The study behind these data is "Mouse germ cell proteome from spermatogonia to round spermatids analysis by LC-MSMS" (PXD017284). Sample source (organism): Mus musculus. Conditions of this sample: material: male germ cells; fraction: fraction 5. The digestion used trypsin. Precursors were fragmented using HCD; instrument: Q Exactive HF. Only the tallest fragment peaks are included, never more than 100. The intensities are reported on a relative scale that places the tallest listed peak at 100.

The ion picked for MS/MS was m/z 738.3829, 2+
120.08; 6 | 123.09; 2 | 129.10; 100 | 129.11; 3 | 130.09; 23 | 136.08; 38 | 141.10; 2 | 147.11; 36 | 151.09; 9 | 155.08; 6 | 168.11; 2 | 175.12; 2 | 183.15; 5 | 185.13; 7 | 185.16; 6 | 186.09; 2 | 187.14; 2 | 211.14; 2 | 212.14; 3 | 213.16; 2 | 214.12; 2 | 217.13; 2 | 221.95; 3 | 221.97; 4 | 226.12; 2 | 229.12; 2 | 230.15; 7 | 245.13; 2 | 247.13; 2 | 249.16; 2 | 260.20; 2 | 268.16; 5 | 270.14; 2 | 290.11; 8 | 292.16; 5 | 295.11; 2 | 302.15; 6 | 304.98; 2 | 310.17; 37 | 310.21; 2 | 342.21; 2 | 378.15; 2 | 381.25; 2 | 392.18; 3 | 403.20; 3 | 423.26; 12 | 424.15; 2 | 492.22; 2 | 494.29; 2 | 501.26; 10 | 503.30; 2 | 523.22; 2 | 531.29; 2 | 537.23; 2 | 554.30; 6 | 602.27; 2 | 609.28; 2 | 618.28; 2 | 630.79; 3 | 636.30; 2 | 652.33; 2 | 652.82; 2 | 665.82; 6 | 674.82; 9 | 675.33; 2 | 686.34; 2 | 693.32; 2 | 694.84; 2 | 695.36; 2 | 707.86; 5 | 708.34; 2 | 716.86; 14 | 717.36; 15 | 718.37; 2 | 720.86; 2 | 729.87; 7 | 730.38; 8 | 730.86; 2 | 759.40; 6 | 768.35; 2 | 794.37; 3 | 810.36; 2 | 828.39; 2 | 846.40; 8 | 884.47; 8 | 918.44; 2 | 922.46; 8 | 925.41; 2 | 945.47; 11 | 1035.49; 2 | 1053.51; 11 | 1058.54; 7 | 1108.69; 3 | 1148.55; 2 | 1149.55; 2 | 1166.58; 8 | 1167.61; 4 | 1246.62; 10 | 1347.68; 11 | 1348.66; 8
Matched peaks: y1-H2O 129.10, y1-NH3 130.09, immonium Y 136.08, y1 147.11, internal-LV-CO 185.16, b2-H2O 212.14, internal-LV 213.16, internal-ML-CO 217.13, internal-VE 229.12, b2 230.15, internal-ML 245.13, b3-NH3 270.14, internal-TGM 290.11, y2-H2O 292.16, internal-YM 295.11, internal-GML 302.15, y2 310.17, internal-VEY 392.18, internal-TGML 403.20, y3 423.26, internal-EYM 424.15, a5 503.30, internal-VEYM 523.22, b5 531.29, y4 554.30, y11-NH3++ 665.82, y5 717.36, parent-NH3++ 729.87, b7 759.40, y6-H2O 828.39, y6 846.40, b8 922.46, y7 945.47, b9-H2O 1035.49, b9 1053.51, y8 1058.54, b10-NH3 1149.55, b10 1166.58, y10 1246.62, y11 1347.68
Best candidate: KTGMLVEYMLYK, 99%
Chemical formula: C68H110N14O18S2 | Calculated monoisotopic mass: 1474.7564 Da | Error: -3.5 ppm | Intensity explained: 69% | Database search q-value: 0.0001 | Protein match: MCG1035416 (mCG_1035416, A0ABJ3HKR0) | Precursor neutral mass: 1474.751 Da | Order not shown by the fragments: G3-M4